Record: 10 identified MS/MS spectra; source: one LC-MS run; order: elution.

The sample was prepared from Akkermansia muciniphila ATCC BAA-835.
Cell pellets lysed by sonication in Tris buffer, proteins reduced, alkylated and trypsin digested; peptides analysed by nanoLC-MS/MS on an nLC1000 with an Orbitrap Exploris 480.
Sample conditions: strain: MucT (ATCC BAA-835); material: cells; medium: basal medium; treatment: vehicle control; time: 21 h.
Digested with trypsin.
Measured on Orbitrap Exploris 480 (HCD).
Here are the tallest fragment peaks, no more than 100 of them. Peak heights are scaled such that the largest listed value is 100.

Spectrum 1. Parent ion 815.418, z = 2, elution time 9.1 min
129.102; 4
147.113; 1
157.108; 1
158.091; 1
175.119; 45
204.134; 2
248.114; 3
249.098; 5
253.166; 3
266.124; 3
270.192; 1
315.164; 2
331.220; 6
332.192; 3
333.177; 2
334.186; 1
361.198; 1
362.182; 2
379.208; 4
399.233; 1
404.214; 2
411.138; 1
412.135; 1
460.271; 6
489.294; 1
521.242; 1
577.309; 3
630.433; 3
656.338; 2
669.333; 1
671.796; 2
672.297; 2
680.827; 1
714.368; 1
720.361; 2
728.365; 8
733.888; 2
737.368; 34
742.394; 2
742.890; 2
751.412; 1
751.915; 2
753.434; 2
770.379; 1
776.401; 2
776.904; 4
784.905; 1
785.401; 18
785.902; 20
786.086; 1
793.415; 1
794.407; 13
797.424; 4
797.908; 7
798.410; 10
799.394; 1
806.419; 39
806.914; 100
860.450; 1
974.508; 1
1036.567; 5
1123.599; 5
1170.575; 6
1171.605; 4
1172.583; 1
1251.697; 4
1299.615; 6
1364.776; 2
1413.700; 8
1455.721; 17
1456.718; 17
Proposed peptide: IREQENSALEERR
Assignment confidence: 99%
Molecular formula: C65H112N24O25; Intensity explained: 54%; From protein: Carboxyl-terminal protease (Amuc_1631, B2UM07); Order not shown by the fragments: I1-R2, Q4-E5, S7-E10
Fragment ions: 806.914 [precursor-NH3++] | 175.119 [y1] | 806.419 [precursor-H2O++] | 1456.718 [b12 isotope] | 1455.721 [b12] | 728.365 [b12++] | 1170.575 [b10] | 1299.615 [b11] | 331.220 [y2] | 253.166 [b2-NH3] | 656.338 [b5] | 770.379 [b6] | 860.450 [y7] | 157.108 [y1-H2O] | 974.508 [y8] | 399.233 [b3] | 158.091 [y1-NH3] | 270.192 [b2] | 680.827 [y11++]
Likely interfering peptide: QHLKSPWGHVKGQK, charge 2, m/z 815.45; its peaks: 147.113 [y1] | 266.124 [b2] | 332.192 [y3] | 379.208 [b3] | 753.434 [y7] | 1036.567 [y9] | 1123.599 [y10] | 1251.697 [y11] | 1364.776 [y12]

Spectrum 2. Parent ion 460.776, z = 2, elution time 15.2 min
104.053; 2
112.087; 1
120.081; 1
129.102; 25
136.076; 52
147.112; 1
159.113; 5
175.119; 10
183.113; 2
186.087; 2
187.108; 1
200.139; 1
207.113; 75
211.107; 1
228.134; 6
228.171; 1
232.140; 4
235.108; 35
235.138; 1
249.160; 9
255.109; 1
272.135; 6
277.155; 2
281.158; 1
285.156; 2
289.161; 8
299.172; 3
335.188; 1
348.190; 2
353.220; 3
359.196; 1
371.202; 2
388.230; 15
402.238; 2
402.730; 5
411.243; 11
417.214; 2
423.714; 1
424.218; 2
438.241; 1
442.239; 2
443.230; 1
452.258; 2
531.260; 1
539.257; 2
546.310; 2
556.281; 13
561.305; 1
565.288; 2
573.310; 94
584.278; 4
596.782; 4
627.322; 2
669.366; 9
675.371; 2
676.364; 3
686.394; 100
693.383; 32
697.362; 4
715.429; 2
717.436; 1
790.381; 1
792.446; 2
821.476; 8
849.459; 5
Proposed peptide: VKFRWGK
Assignment confidence: 90%
Molecular formula: C45H69N13O8; Intensity explained: 15%; From protein: Thioredoxin domain-containing protein (Amuc_2057, B2UP96); Order not shown by the fragments: R4-G6
Fragment ions: 693.383 [y5] | 129.102 [y1-H2O] | 411.243 [y6++] | 821.476 [y6] | 402.730 [y6-NH3++] | 546.310 [y4] | 452.258 [precursor-NH3++] | 228.171 [b2] | 187.108 [y2-NH3] | 112.087 [immonium R-NH3] | 147.112 [y1] | 120.081 [immonium F]
Likely interfering peptide: AYLNAVNR, charge 2, m/z 460.75; its peaks: 175.119 [y1] | 235.108 [b2] | 289.161 [y2] | 348.190 [b3] | 388.230 [y3] | 573.310 [y5] | 686.394 [y6] | 849.459 [y7]

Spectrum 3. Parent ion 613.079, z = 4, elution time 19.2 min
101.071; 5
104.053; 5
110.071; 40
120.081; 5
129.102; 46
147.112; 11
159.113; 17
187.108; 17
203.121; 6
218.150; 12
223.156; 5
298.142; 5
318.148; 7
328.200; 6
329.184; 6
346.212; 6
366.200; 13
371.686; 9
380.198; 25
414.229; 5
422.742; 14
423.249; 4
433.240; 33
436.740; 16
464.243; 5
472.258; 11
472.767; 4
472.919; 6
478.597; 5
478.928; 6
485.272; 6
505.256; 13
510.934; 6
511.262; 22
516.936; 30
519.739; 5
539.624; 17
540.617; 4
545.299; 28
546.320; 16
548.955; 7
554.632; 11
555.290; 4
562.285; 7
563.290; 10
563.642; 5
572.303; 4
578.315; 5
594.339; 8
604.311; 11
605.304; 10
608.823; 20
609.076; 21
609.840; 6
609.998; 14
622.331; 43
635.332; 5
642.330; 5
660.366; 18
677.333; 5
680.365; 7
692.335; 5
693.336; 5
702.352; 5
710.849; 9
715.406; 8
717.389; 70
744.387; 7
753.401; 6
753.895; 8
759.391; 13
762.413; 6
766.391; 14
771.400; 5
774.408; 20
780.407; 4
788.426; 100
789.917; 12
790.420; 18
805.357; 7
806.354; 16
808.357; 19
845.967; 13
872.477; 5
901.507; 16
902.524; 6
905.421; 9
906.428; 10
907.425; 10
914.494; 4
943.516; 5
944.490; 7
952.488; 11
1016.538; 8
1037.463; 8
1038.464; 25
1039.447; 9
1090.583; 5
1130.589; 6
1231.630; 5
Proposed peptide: KGEGIHHIAFKTNDIAGNISQAK
Assignment confidence: 99%
Molecular formula: C107H173N33O33; Intensity explained: 63%; From protein: Methylmalonyl-CoA epimerase (Amuc_0200, B2UM95); Order not shown by the fragments: G2-I5
Fragment ions: 788.426 [y8] | 717.389 [y7] | 129.102 [y1-H2O] | 622.331 [b6] | 110.071 [immonium H] | 433.240 [y4] | 516.936 [b14+++] | 380.198 [b7++] | 609.076 [precursor-NH3++++ isotope] | 608.823 [precursor-NH3++++] | 774.408 [y22+++] | 660.366 [y6] | 546.320 [y5] | 436.740 [b8++] | 901.507 [y9] | 609.998 [y17+++] | 766.391 [b14-NH3++] | 759.391 [b7] | 845.967 [y16++] | 218.150 [y2] | 604.311 [b6-H2O] | 952.488 [b18++] | 147.112 [y1] | 554.632 [b15+++] | 472.258 [b9++] | 605.304 [b6-NH3] | 371.686 [b7-NH3++] | 594.339 [a6] | 753.895 [y14++] | 1016.538 [y10] | 680.365 [y13++] | 478.928 [b13+++ isotope] | 609.840 [b11++] | 328.200 [y3-H2O] | 329.184 [y3-NH3] | 346.212 [y3] | 485.272 [b5] | 1130.589 [y11] | 1090.583 [b10] | 101.071 [immonium Q] | 478.597 [b13+++] | 1231.630 [y12] | 872.477 [b8] | 771.400 [y8-NH3] | 943.516 [b9] | 298.142 [b3-NH3] | 120.081 [immonium F] | 578.315 [b16+++] | 635.332 [b18+++] | 780.407 [y15-H2O++] | 914.494 [y17++]

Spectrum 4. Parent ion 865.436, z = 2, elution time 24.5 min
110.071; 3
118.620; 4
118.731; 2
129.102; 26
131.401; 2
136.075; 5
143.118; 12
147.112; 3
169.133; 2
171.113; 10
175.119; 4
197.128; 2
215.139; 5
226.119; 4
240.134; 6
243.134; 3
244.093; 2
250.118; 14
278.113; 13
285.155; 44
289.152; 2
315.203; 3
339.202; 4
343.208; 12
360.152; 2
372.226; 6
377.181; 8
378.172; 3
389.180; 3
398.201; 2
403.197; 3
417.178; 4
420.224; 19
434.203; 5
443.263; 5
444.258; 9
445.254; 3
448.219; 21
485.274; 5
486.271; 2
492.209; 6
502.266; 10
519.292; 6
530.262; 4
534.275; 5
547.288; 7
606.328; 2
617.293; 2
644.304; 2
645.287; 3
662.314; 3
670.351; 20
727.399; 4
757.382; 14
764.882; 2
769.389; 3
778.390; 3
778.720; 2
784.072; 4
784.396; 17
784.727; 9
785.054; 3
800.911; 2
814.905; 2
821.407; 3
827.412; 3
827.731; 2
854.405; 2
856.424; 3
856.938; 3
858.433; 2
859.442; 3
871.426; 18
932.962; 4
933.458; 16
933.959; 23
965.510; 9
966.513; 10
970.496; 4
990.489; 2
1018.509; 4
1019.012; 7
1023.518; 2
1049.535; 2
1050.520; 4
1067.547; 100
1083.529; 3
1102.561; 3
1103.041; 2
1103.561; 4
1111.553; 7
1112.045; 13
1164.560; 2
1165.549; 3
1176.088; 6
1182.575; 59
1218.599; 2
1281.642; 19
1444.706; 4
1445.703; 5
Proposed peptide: GINYVDPVNSPETPAR at M+1
Assignment confidence: 90%
Molecular formula: C75H117N21O26; Intensity explained: 62%; Order not shown by the fragments: G1-I2, P11-E12, P14-A15
Fragment ions: 1067.547 [y10] | 1182.575 [y11] | 285.155 [b3] | 448.219 [b4] | 670.351 [y6] | 420.224 [a4] | 1281.642 [y12] | 871.426 [y8] | 250.118 [int NY-CO] | 757.382 [y7] | 278.113 [int NY] | 143.118 [a2] | 343.208 [y3] | 171.113 [b2] | 444.258 [y4] | 377.181 [int NYV] | 547.288 [b5] | 519.292 [a5] | 492.209 [int NYVD] | 534.275 [y10++] | 136.075 [immonium Y] | 1445.703 [y13 isotope] | 1050.520 [y10-NH3] | 530.262 [b5-NH3] | 970.496 [y9] | 1444.706 [y13] | 175.119 [y1] | 1165.549 [y11-NH3] | 662.314 [b6] | 827.412 [y15-H2O++] | 859.442 [b8 isotope] | 645.287 [b6-NH3] | 856.424 [precursor-NH3++] | 197.128 [int PV] | 854.405 [y8-NH3] | 169.133 [int PV-CO] | 644.304 [b6-H2O] | 1049.535 [y10-H2O] | 1164.560 [y11-H2O] | 858.433 [b8] | 398.201 [int PVNS]
Likely interfering peptide: LEKGEGLPQYMKDHPVYYAGPAK, charge 3, m/z 864.44; its peaks: 147.112 [y1] | 243.134 [b2] | 315.203 [y3] | 372.226 [y4] | 443.263 [y5] | 606.328 [y6] | 727.399 [b7] | 769.389 [y7] | 965.510 [y9] | 1102.561 [y10]

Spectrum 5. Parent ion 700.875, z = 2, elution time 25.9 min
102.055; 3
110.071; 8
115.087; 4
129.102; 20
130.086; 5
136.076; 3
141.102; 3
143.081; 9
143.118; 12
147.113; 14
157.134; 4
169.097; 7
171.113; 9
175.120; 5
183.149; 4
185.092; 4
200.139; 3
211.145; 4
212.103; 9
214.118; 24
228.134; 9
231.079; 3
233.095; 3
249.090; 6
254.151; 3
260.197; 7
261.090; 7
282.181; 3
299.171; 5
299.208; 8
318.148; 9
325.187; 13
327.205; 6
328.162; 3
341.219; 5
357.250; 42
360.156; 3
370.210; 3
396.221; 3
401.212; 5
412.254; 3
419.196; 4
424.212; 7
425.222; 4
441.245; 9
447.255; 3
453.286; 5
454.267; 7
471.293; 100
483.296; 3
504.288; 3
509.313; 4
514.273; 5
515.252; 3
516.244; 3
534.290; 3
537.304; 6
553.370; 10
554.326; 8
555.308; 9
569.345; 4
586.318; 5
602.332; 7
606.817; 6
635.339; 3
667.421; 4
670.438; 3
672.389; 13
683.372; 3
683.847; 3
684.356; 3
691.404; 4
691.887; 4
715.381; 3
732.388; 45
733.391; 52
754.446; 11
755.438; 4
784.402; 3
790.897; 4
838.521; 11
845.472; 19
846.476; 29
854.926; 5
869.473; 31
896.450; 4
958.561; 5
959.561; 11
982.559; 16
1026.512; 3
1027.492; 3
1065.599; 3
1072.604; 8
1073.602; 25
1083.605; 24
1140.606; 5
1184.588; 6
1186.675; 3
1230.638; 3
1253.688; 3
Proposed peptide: GLM[Oxidation]TLDSNPVPIK
Assignment confidence: 99%
Molecular formula: C61H105N15O20S; Intensity explained: 26%; From protein: 4-hydroxy-tetrahydrodipicolinate synthase (dapA, B2UMF2); Order not shown by the fragments: G1-L2, S7-N8, P9-V10
Fragment ions: 357.250 [y3] | 869.473 [y8] | 1083.605 [y10] | 129.102 [y1-H2O] | 982.559 [y9] | 147.113 [y1] | 143.118 [a2] | 754.446 [y7] | 553.370 [y5] | 171.113 [b2] | 318.148 [b3] | 260.197 [y2] | 606.817 [y11-H2O++] | 514.273 [b5-H2O] | 130.086 [y1-NH3] | 419.196 [b4] | 254.151 [b3-CH4SO] | 1230.638 [y11] | 1065.599 [y10-H2O]

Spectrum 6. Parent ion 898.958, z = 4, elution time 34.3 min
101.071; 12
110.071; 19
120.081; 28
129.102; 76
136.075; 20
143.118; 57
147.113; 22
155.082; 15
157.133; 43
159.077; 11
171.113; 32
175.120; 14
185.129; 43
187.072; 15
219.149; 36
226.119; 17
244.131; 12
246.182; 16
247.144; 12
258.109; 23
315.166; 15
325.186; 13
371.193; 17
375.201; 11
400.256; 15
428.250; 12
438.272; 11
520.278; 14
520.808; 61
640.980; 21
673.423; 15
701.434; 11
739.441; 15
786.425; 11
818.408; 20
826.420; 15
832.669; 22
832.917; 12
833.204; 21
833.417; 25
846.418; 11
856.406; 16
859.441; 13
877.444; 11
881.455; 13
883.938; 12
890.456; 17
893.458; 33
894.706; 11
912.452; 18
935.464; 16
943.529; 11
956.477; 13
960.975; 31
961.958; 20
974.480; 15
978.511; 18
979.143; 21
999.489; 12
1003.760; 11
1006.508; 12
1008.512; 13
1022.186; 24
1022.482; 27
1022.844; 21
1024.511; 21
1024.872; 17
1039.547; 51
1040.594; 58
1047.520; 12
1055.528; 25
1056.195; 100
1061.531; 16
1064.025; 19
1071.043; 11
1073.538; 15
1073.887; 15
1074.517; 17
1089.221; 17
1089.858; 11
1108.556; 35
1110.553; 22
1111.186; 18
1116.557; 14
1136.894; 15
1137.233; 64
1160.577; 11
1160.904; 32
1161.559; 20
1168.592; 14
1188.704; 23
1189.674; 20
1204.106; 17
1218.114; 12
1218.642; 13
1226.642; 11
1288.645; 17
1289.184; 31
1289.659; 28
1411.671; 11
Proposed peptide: LASGVTMDELPYWRKGSLEKYEPYGDYVVVK
Assignment confidence: 90%
Molecular formula: C166H250N38O49S; Intensity explained: 24%; From protein: Carbamoyl phosphate synthase large chain (carB, B2UPH5); Order not shown by the fragments: S3-V5, D8-L10, P11-Y21, P23-V29
Fragment ions: 129.102 [y1-H2O] | 1039.547 [y9] | 185.129 [b2] | 157.133 [a2] | 1160.904 [y30+++ isotope] | 1022.186 [y25+++] | 147.113 [y1] | 136.075 [immonium Y] | 978.511 [y24+++] | 1288.645 [y21++] | 1204.106 [b21-H2O++] | 246.182 [y2] | 1136.894 [y29+++] | 400.256 [a5] | 1168.592 [y10] | 520.278 [y9++] | 1116.557 [b29+++] | 859.441 [y21+++] | 428.250 [b5] | 999.489 [b10-H2O] | 1160.577 [y30+++] | 894.706 [precursor-NH3++++]

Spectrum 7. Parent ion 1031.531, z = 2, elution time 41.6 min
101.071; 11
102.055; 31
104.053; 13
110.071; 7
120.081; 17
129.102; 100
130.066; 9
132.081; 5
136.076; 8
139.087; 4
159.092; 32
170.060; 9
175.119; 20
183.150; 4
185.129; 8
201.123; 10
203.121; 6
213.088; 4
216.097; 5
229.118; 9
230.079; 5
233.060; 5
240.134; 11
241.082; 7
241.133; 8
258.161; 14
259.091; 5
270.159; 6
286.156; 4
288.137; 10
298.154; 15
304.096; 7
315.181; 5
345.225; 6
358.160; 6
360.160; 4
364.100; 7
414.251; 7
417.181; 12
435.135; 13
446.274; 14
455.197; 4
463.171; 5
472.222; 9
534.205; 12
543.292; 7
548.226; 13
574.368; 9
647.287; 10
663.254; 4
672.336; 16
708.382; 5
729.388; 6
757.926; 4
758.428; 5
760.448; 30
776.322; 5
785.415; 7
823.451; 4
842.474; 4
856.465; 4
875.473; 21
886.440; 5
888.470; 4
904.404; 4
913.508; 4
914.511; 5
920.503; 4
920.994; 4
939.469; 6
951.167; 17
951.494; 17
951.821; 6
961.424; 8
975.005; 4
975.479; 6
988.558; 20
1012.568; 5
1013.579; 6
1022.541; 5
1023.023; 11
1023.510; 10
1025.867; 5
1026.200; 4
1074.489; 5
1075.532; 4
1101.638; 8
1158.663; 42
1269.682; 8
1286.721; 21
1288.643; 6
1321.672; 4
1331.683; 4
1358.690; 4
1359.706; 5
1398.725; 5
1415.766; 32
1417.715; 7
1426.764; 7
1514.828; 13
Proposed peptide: IACEMVEQGLIDWKTAVR
Assignment confidence: 99%
Molecular formula: C90H148N24O27S2; Intensity explained: 52%; From protein: Pyruvate, phosphate dikinase (Amuc_1974, B2UNS1); Order not shown by the fragments: I1-A2, A16-V17
Fragment ions: 1158.663 [y10] | 1415.766 [y12] | 159.092 [immonium W] | 102.055 [immonium E] | 760.448 [y6] | 875.473 [y7] | 1286.721 [y11] | 175.119 [y1] | 988.558 [y8] | 446.274 [y4] | 435.135 [int ACEM] | 1514.828 [y13] | 104.053 [immonium M] | 548.226 [b5] | 417.181 [b4] | 1023.023 [precursor-NH3++] | 101.071 [immonium Q] | 647.287 [b6] | 201.123 [int VE-CO] | 288.137 [b3] | 574.368 [y5] | 229.118 [int VE] | 1101.638 [y9] | 961.424 [b9] | 185.129 [b2] | 1269.682 [y11-NH3] | 364.100 [int CEM] | 304.096 [int ACE] | 543.292 [int IDWK] | 939.469 [y16++] | 345.225 [y3] | 1398.725 [y12-NH3] | 776.322 [b7] | 708.382 [y12++] | 1074.489 [b10] | 233.060 [int CE] | 463.171 [int CEMV] | 315.181 [int WK] | 758.428 [y13++ isotope] | 823.451 [y14++] | 904.404 [b8] | 360.160 [int EMV] | 757.926 [y13++]

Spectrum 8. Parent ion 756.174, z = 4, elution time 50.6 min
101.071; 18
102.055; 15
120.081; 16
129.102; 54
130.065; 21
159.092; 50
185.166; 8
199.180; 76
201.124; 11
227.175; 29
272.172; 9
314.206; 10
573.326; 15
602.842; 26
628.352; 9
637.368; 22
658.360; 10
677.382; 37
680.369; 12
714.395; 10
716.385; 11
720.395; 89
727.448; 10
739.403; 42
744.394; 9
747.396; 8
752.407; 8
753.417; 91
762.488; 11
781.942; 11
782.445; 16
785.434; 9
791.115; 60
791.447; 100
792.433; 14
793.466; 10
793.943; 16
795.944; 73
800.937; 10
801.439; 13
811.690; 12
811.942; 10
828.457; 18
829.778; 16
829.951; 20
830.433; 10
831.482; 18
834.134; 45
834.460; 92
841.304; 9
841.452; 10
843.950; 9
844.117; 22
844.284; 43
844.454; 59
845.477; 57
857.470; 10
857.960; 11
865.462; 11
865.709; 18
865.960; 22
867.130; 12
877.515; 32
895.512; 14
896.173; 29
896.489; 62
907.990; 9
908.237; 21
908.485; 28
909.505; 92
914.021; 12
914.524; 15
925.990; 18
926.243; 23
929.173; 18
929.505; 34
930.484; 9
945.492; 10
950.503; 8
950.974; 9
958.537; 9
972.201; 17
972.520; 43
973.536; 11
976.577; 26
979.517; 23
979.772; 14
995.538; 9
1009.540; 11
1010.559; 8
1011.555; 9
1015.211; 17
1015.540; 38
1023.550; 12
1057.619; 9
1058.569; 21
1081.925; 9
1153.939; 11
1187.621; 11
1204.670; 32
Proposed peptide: FFRLDRDIPIFGLVQPMVDGGKLFLK
Assignment confidence: 90%
Molecular formula: C144H225N35O34S; Intensity explained: 22%; From protein: NADH-quinone oxidoreductase subunit H (nuoH, B2ULY6); Order not shown by the fragments: F1-G12, P16-M17, K22-K26
Fragment ions: 909.505 [b15++] | 795.944 [b13++] | 845.477 [b14++] | 129.102 [y1-H2O] | 739.403 [b12++] | 877.515 [y8] | 1204.670 [y11] | 602.842 [y11++] | 976.577 [y9] | 101.071 [immonium Q] | 120.081 [immonium F] | 1023.550 [b17++] | 1187.621 [b21++] | 762.488 [y7] | 658.360 [y12-NH3++] | 628.352 [b10-H2O++]

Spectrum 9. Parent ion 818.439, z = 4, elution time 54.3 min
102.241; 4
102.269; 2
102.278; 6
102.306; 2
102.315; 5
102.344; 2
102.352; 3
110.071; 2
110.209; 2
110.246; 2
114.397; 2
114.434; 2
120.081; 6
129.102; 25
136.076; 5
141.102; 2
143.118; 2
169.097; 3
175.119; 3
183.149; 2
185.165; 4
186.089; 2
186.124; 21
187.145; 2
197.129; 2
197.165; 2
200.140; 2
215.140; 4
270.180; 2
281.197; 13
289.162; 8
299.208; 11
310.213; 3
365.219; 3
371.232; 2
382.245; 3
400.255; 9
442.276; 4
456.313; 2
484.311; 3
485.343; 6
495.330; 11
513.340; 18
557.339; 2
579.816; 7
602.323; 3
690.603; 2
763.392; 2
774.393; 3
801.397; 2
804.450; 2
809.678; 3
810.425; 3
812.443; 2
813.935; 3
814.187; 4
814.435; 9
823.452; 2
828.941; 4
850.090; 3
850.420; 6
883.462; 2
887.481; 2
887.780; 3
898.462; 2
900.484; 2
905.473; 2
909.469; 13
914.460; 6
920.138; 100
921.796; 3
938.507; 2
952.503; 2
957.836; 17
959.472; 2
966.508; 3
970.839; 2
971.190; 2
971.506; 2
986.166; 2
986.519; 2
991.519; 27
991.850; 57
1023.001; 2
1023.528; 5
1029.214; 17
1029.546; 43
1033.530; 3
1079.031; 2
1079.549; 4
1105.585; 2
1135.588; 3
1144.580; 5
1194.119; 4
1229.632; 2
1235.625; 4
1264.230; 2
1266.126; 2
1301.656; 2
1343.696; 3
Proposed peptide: GKLTLPIFNLLECGDRNVEATLRDAIENR
Assignment confidence: 90%
Molecular formula: C141H236N42O45S; Intensity explained: 68%; From protein: Polyprenyl synthetase (Amuc_1597, B2ULN0); Order not shown by the fragments: G1-K2, F8-D15, R16-E19, A20-D24, A25-E27
Fragment ions: 920.138 [y24+++] | 991.850 [y26+++ isotope] | 1029.546 [y27+++ isotope] | 991.519 [y26+++] | 186.124 [b2] | 513.340 [b5] | 1029.214 [y27+++] | 957.836 [y25+++] | 281.197 [b3-H2O] | 299.208 [b3] | 495.330 [b5-H2O] | 400.255 [b4] | 814.435 [precursor-NH3++++ isotope] | 289.162 [y2] | 579.816 [y10++] | 850.420 [y22+++ isotope] | 120.081 [immonium F] | 485.343 [a5] | 828.941 [y14++] | 215.140 [int LT] | 814.187 [precursor-NH3++++] | 442.276 [int ATLR] | 850.090 [y22+++] | 175.119 [y1] | 813.935 [precursor-H2O++++] | 602.323 [y5] | 382.245 [b4-H2O] | 887.780 [y23+++] | 169.097 [b2-NH3] | 1266.126 [y22-NH3++] | 141.102 [b3-H2O++] | 197.129 [int LT-H2O] | 187.145 [int LT-CO] | 1079.031 [y19-NH3++]

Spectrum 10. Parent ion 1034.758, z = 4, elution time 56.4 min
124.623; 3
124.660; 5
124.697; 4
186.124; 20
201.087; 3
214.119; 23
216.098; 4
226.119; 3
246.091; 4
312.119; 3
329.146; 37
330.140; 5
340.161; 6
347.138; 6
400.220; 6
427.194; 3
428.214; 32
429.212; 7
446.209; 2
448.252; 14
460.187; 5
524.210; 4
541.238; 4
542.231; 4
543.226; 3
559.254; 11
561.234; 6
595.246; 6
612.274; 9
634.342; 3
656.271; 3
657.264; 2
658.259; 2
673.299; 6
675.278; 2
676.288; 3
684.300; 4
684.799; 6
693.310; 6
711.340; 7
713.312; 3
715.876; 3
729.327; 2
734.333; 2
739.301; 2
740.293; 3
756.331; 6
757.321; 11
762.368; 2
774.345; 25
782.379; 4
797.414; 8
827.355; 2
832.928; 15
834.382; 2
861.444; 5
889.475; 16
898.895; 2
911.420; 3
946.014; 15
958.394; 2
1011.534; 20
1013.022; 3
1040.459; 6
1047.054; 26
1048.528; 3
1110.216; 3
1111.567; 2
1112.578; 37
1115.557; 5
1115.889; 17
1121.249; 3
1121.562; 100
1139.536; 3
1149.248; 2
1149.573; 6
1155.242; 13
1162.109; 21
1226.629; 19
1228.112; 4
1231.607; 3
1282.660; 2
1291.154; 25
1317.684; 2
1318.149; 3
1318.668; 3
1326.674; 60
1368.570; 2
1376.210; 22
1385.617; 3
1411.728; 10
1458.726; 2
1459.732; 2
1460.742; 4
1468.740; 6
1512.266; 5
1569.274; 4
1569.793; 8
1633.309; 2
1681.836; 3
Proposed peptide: NVDVMNTPGANSNAVAEEVMAMILAYYRHIVQADATTR
Assignment confidence: 99%
Molecular formula: C176H283N51O58S3; Intensity explained: 79%; From protein: D-3-phosphoglycerate dehydrogenase (Amuc_0705, B2UQ07); Order not shown by the fragments: N1-V2, G9-A10, R28-I30, Q32-D34, A35-R38
Fragment ions: 1121.562 [y31+++] | 1326.674 [y23++] | 1112.578 [y19++] | 329.146 [b3] | 428.214 [b4] | 1047.054 [y18++] | 1291.154 [y22++] | 774.345 [b7] | 214.119 [b2] | 1376.210 [y24++] | 1162.109 [y20++] | 186.124 [a2] | 1011.534 [y17++] | 1226.629 [y21++] | 889.475 [y15++] | 832.928 [y14++] | 946.014 [y16++] | 448.252 [y4] | 1155.242 [y32+++] | 757.321 [b7-NH3] | 559.254 [b5] | 1411.728 [y25++] | 797.414 [y13++] | 400.220 [a4] | 756.331 [b7-H2O] | 1468.740 [y26++] | 347.138 [int MNT] | 673.299 [b6] | 340.161 [int PGAN] | 1512.266 [y27++] | 460.187 [int DVMN] | 861.444 [y8] | 330.140 [int GANS] | 216.098 [int NT] | 246.091 [int MN] | 541.238 [b5-H2O] | 1569.274 [y28++] | 542.231 [b5-NH3] | 1318.149 [y23-NH3++] | 1681.836 [y31++] | 201.087 [int AE] | 715.876 [y12++] | 427.194 [int PGANS] | 1385.617 [b14] | 226.119 [int PGA] | 656.271 [b6-NH3] | 312.119 [b3-NH3] | 634.342 [y11++] | 1459.732 [y26-H2O++] | 762.368 [y7] | 1633.309 [y30++] | 1368.570 [b14-NH3] | 446.209 [int VMNT]